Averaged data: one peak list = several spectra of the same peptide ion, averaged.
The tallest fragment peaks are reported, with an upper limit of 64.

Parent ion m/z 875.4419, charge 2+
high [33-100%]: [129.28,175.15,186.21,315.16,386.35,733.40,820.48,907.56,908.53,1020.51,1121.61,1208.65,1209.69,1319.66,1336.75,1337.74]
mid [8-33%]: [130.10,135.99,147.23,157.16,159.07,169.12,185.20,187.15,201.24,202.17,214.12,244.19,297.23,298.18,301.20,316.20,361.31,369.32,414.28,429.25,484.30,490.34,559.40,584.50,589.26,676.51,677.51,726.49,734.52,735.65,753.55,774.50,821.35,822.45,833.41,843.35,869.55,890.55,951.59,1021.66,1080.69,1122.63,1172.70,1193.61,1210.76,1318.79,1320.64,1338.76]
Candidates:
  LSNVQSTLSSGWESVR	99%
PTMs: none | Monoisotopic mass: 1748.8693 Da | Share of listed intensity explained: 55% | Bond coverage: 13 of 15 | Residues the ladder does not order: L1-S2, S14-V15
Explained peaks:
175.15 → y1
361.31 → y3
490.34 → y4
676.51 → y5
733.40 → y6
820.48 → y7
907.56 → y8
1020.51 → y9
1121.61 → y10
1208.65 → y11
1336.75 → y12
201.24 → b2
315.16 → b3
414.28 → b4
843.35 → b8
157.16 → y1-H2O
1319.66 → y12-NH3
297.23 → b3-H2O
159.07 → Imm-W
734.52 → y6 iso1
908.53 → y8 iso1
1021.66 → y9 iso1
1122.63 → y10 iso1
1209.69 → y11 iso1
1320.64 → y12-NH3 iso1

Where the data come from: organism=Zea mays. Spectra were acquired by HCD fragmentation. MS2 resolution: low (0.5 m/z tolerance).